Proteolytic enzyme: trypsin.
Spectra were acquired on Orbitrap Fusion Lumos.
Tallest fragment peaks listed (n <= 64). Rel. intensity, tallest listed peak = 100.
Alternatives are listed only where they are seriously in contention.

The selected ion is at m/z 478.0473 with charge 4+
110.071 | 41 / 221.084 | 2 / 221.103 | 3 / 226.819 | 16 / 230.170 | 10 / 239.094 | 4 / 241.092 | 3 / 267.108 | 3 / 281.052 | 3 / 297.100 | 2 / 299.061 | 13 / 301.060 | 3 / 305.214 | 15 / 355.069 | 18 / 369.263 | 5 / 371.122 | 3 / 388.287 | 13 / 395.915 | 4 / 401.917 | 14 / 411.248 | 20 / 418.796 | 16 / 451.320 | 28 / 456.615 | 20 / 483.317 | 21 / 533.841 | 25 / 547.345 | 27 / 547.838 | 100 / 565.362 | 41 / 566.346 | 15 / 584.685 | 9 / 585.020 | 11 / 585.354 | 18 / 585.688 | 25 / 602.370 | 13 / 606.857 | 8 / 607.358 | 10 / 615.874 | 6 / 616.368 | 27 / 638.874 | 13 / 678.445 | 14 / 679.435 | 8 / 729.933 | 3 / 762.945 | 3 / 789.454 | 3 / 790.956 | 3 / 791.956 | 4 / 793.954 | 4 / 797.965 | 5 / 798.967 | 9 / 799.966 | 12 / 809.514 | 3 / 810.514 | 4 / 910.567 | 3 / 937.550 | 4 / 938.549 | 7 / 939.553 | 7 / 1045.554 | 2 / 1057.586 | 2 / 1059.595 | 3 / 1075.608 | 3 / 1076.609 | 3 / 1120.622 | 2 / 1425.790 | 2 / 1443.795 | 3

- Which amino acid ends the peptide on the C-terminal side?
  Lysine, i.e. K.

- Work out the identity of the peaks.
  b4^2 547.84; y2 565.36; H immonium 110.07; y1 451.32; b5^2 616.37; b3^2 483.32; b5^3 411.25; b2^2 418.80; cleaved tag 305.21; y3 678.45; b5-H2O^2 607.36; b1^2 369.26; b7^2 729.93; int(EH) 267.11

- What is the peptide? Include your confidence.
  {"(+304.21)-K(+304.21)VQ(+0.98)EHLNK(+304.21)": "98%"}